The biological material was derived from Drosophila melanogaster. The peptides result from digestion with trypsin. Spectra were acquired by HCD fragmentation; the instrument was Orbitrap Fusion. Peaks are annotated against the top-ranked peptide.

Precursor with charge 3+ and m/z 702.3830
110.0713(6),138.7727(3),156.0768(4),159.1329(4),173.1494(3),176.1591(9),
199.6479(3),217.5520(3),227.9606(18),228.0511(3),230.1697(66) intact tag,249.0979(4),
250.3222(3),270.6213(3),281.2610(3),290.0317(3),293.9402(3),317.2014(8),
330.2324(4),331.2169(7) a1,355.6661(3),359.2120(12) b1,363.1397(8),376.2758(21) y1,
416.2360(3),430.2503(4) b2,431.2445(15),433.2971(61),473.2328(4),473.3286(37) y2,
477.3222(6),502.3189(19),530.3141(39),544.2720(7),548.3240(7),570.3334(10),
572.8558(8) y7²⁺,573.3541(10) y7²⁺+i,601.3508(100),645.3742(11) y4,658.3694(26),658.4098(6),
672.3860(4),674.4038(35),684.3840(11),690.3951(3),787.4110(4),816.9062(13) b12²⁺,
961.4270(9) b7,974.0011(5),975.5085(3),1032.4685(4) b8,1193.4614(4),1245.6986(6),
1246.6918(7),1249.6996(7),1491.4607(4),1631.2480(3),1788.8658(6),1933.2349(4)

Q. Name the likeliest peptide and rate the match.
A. [+229.1629]-EAAESEDAAK[+229.1629]GDPK[+229.1629] (99%)